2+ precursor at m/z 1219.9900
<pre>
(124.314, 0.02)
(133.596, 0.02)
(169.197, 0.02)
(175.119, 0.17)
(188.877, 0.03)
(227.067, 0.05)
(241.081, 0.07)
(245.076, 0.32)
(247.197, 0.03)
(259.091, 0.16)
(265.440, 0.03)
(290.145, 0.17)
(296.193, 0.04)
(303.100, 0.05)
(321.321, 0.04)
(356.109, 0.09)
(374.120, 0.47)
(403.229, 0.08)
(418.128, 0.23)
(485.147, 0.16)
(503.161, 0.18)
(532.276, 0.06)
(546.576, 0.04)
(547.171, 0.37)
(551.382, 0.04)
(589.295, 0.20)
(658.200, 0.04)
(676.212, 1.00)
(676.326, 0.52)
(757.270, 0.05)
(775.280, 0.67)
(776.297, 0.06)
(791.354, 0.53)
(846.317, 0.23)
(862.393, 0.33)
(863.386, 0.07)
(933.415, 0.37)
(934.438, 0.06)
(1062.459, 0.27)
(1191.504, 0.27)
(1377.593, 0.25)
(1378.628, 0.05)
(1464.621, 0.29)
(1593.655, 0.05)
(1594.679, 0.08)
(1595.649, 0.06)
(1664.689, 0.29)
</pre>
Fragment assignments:
y1 +R	175.119
y2 +D	290.145
y3 +I	403.229
y4 +E	532.276
y5 +G	589.295
y6 +S	676.326
y7 +D	791.354
y8 +A	862.393
y9 +A	933.415
y10 +E	1062.459
y11 +E	1191.504
y12 +W	1377.593
y13 +S	1464.621
y14 +E	1593.655
y15 +A	1664.689
b2 +(ac)-ME	303.100
b3 +D	418.128
b4 +E	547.171
b5 +E	676.212
b6 +V	775.280
b7 +A	846.317
b5-18	658.200
b6-18	757.270
internal ED-18	227.067
internal EE-18	241.081
internal ED	245.076
internal EE	259.091
internal EDE-18	356.109
internal EDE	374.120
internal EDEE	503.161
Best candidate: (ac)-MEDEEVAESWEEAADSGEIDR (high, 99%)
Species: Homo sapiens
Measured neutral mass: 2437.965 Da

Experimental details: The sample under study is from Homo sapiens. enzyme=trypsin. The fragmentation method was HCD.